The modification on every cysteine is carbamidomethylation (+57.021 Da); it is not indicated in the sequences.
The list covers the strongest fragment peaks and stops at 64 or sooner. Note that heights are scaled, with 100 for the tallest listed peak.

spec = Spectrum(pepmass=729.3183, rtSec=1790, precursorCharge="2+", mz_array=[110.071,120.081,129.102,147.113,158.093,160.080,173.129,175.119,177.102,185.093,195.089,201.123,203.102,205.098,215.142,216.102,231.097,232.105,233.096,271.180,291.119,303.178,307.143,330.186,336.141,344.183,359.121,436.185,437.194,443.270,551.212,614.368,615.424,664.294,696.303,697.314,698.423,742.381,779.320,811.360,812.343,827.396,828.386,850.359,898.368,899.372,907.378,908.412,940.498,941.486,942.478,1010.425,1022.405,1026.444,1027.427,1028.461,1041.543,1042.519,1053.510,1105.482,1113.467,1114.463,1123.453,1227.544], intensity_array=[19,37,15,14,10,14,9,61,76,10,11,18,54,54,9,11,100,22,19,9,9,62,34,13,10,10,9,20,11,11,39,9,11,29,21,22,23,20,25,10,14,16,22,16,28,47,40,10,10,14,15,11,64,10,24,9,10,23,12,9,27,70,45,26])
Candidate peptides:
  TELSQ[Deamidated]SDMFDQR	0.85
  TELSQSDMFDQR as its M+1 isotope	0.10
The extra dalton could be deamidation or an isotope peak.
Mods: deamidation on Q5 | Elemental formula: C59H92N16O25S | Calculated monoisotopic mass: 1456.6140 Da | Precursor mass error: +5.5 ppm | Intensity explained: 37% | Backbone bonds with an ion: 7 of 11 | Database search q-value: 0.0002 | Protein's organism: Bos taurus | Neutral mass: 1456.622 Da | Order taken from the database: T1-E2, S6-D7, M8-D10
Fragment assignments for the leading candidate: 120.081 imm F | 158.093 y1-NH3 | 175.119 y1 | 203.102 a2 | 231.097 b2 | 303.178 y2 | 344.183 b3 | 696.303 y5 | 898.368 y7 | 1022.405 b9-H2O | 1027.427 y8 | 1114.463 y9 | 1227.544 y10

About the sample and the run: Sample: Bos taurus. Sample conditions: strain: Holstein; material: rumen epithelium. The protein sample was treated with trypsin for digestion. Fragment spectra were generated by HCD and measured on Q Exactive HF.